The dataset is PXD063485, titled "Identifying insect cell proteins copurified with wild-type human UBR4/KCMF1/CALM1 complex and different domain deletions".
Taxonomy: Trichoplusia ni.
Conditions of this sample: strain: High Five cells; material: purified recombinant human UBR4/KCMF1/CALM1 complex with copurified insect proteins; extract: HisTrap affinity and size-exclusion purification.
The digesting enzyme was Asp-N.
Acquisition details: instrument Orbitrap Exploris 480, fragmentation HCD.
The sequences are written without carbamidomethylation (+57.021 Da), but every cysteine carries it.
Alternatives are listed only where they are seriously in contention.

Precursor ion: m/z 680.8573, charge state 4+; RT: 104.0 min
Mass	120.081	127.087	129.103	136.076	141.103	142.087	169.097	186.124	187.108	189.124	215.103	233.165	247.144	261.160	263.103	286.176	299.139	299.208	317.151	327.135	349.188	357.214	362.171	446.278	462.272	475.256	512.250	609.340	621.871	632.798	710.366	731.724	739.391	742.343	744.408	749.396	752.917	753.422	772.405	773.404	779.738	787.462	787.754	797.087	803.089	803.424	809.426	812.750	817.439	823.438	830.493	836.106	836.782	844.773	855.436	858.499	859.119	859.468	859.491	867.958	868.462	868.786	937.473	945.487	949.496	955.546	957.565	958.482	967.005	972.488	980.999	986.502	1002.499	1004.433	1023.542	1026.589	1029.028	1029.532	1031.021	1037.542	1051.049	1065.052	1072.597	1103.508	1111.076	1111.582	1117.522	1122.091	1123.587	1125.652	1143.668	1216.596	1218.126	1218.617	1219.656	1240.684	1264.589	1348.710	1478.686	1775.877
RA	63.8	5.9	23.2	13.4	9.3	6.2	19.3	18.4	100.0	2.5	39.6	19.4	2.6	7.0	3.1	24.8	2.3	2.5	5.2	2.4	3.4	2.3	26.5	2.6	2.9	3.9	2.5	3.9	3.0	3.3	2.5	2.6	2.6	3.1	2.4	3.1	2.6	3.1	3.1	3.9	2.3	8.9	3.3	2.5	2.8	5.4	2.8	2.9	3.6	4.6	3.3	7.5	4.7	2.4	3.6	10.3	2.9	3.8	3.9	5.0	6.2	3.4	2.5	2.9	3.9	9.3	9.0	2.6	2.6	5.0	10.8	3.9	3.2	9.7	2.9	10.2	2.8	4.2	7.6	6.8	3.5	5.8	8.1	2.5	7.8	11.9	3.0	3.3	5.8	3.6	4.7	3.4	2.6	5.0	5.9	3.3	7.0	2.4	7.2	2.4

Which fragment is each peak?
y2 +AV	189.124
y3 +P	286.176
y4 +A	357.214
y8	830.493
y11 +ANK	1143.668
y12++ +V	621.871
y14++ +FD	752.917
y15++ +E	817.439
y16++ +T	867.958
y17++ +Y	949.496
y18++ +Y	1031.021
y20++ +GK	1123.587
y20+++	749.396
y22+++ +FI	836.106
b2 +DV	215.103
b3 +F	362.171
b4 +I	475.256
b7 +GKY	823.438
b8 +Y	986.502
b10 +TE	1216.596
b12 +FD	1478.686
b21++	1218.126
b22+++ +P	844.773
y14-NH3++	744.408
a2	187.108
int. AP-CO	141.103
int. AP	169.097
int. GK	186.124
int. FI-CO	233.165
int. VF	247.144
int. FI	261.160
int. FD	263.103
int. YY-CO	299.139
int. IGK	299.208
int. YY	327.135
int. GKY	349.188
int. FIGK	446.278
int. IGKY	462.272
int. GKYY	512.250
immonium F	120.081
immonium Y	136.076
y14++ iso1	753.422
y16++ iso1	868.462
b21++ iso1	1218.617

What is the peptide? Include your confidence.
1) DVFIGKYYTEFDVANKRIGFAPAV	0.99

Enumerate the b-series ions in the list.
b2, b3, b4, b7, b8, b10, b12, b21 and b22.

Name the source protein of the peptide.
Lysosomal aspartic protease (LOC113500335, A0A7E5W890), residues 361 to 384.